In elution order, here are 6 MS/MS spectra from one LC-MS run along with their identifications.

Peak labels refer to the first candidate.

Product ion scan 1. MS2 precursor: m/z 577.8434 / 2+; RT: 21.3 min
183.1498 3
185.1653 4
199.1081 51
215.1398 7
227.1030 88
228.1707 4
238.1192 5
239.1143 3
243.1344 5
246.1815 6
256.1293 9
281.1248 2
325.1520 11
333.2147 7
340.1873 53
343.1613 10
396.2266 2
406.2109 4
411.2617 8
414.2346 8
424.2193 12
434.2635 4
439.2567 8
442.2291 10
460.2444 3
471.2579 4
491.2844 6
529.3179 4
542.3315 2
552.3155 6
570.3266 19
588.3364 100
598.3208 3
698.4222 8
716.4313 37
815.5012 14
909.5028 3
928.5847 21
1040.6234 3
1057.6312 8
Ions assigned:
y2 +VK 246.1815
y3 +S 333.2147
y4 +T 434.2635
y5 +G 491.2844
y6 +P 588.3364
y7 +K 716.4313
y8 +V 815.5012
y9 +L 928.5847
y10 +E 1057.6312
y10++ 529.3179
b2 +PE 227.1030
b3 +L 340.1873
b4 +V 439.2567
b9 909.5028
y2-H2O 228.1707
y6-H2O 570.3266
y7-H2O 698.4222
a2 199.1081
a4 411.2617
int. EL-CO 215.1398
int. PGT-H2O 238.1192
int. EL 243.1344
int. PGT 256.1293
int. PGTS 343.1613
int. PGTSV 442.2291
Interpretation: PELVKPGTSVK
Confidence in the match: 0.99
Precursor mass error: +1.4 ppm

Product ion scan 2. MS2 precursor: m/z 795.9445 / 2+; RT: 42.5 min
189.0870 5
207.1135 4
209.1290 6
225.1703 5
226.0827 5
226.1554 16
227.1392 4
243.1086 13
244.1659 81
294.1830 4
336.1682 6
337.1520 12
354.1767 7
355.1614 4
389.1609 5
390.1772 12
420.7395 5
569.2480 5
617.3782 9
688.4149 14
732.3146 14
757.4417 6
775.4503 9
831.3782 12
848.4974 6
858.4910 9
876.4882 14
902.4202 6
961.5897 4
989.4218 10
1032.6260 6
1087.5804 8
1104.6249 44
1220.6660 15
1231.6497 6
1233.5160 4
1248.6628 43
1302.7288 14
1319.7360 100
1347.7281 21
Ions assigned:
y2 +PK 244.1659
b5 617.3782
b6 +A 688.4149
b7 +S 775.4503
b8 +T 876.4882
b12 1248.6628
b13 +V 1347.7281
y2-H2O 226.1554
y2-NH3 227.1392
b7-H2O 757.4417
b8-H2O 858.4910
b10-NH3 1087.5804
a8 848.4974
a12 1220.6660
a13 1319.7360
int. ST 189.0870
Interpretation: RLIYAASTLDSGVPK
Confidence in the match: 0.99
Precursor mass error: -2.0 ppm
Probable co-eluting peptide: SLASEDSAVYYC[Carbamidomethyl]AR/2 at m/z 796.36, with y4 569.2480, y5 732.3146, y6 831.3782, y7 902.4202, y10 1233.5160

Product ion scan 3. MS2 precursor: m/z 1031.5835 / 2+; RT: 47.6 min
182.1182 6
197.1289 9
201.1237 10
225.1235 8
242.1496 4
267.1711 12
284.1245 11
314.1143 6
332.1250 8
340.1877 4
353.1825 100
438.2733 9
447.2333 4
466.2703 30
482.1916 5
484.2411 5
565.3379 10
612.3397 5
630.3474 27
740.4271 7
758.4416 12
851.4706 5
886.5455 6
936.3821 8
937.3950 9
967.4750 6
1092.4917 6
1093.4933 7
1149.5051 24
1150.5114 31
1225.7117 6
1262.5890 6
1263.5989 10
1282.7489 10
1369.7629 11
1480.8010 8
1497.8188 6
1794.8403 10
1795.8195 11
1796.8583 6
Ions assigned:
y6 630.3474
y7 +K 758.4416
y8 +K 886.5455
y11 +PEL 1225.7117
y12 +G 1282.7489
y13 +S 1369.7629
y14 +Q 1497.8188
b2 +[Gln->pyro-Glu]-QI 225.1235
b3 +Q 353.1825
b4 +L 466.2703
b5 +V 565.3379
y6-H2O 612.3397
y7-H2O 740.4271
y14-NH3 1480.8010
a2 197.1289
a4 438.2733
int. TV 201.1237
int. IQ 242.1496
int. GPE 284.1245
int. PEL 340.1877
int. PGETV 484.2411
Interpretation: [Gln->pyro-Glu]-QIQLVQSGPELKKPGETVK
Confidence in the match: 0.99
Precursor mass error: +2.6 ppm

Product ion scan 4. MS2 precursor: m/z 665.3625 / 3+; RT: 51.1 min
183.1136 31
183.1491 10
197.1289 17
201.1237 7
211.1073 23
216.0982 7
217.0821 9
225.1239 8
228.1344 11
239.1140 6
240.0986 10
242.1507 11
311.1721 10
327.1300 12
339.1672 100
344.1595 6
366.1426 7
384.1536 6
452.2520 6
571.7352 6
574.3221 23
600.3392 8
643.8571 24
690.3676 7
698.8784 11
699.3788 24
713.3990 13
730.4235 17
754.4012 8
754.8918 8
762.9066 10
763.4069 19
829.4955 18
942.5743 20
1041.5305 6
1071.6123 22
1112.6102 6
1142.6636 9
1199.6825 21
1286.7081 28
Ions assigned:
y6 574.3221
y7 +R 730.4235
y8 +V 829.4955
y9 +L 942.5743
y10 +E 1071.6123
y11 +A 1142.6636
y12 +G 1199.6825
y12++ 600.3392
y13 +S 1286.7081
y13++ 643.8571
b2 +[Gln->pyro-Glu]-QV 211.1073
b3 +Q 339.1672
b4 +L 452.2520
y7-NH3 713.3990
y14-H2O++ 698.8784
y14-NH3++ 699.3788
y15-H2O++ 762.9066
y15-NH3++ 763.4069
b6-H2O 690.3676
a2 183.1136
a3 311.1721
int. QS 216.0982
int. VQ 228.1344
int. QL 242.1507
int. QQS 344.1595
Interpretation: [Gln->pyro-Glu]-QVQLQQSGAELVRPGSSVK
Confidence in the match: 0.99
Precursor mass error: +3.2 ppm

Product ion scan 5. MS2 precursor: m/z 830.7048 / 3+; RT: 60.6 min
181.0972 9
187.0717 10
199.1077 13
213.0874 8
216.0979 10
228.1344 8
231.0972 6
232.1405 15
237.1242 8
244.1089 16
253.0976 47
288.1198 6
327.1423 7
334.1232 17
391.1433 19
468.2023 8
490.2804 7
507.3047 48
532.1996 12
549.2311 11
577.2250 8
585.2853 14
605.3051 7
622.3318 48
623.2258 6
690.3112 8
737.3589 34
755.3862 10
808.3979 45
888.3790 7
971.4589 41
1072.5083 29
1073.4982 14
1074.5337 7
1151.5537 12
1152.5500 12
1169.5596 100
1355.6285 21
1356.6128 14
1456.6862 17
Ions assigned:
y2 +GR 232.1405
y4 +FK 507.3047
y5 +D 622.3318
y6 +D 737.3589
y7 +A 808.3979
y8 +Y 971.4589
y9 +T 1072.5083
y10 +P 1169.5596
y10++ 585.2853
y12 +GE 1355.6285
y13 +T 1456.6862
b2 +WM[Oxidation] 334.1232
b3 +G 391.1433
b4 +W 577.2250
b5 +I 690.3112
y4-NH3 490.2804
y5-NH3 605.3051
y10-H2O 1151.5537
b7-NH3 888.3790
a4 549.2311
int. PT-H2O 181.0972
int. GE 187.0717
int. PT 199.1077
int. TE-H2O 213.0874
int. NT 216.0979
int. IN 228.1344
int. TE 231.0972
int. GW 244.1089
int. ETG 288.1198
y10-H2O isotope 1152.5500
Interpretation: WM[Oxidation]GWINTETGEPTYADDFKGR
Confidence in the match: 0.98
Precursor mass error: -1.3 ppm

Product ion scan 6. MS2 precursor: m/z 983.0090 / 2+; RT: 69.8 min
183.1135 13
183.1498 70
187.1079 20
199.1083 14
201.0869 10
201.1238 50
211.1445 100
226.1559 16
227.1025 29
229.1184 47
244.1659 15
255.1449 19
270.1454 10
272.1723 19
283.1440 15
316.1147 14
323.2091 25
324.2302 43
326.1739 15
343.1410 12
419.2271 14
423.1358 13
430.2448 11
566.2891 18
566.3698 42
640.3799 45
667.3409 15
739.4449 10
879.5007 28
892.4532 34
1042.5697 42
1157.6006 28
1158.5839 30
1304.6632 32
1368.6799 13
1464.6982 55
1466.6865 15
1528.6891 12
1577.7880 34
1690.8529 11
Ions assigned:
y2 +PR 272.1723
y4 +SA 430.2448
y6 +PI 640.3799
y7 +V 739.4449
y12 1368.6799
y13 +C[Carbamidomethyl] 1528.6891
b2 +LP 211.1445
b3 +I 324.2302
y2-NH3 255.1449
y10-CH4SO 1042.5697
y11-CH4SO 1157.6006
y12-CH4SO 1304.6632
y13-CH4SO 1464.6982
y14-CH4SO 1577.7880
a2 183.1498
int. C[Carbamidomethyl]FD 423.1358
Interpretation: LPIIC[Carbamidomethyl]FDYGM[Oxidation]VPISAPR
Confidence in the match: 0.99
Precursor mass error: +6.9 ppm

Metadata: The protease used was trypsin. Mass spectrometer: Q Exactive. Fragmentation method: HCD.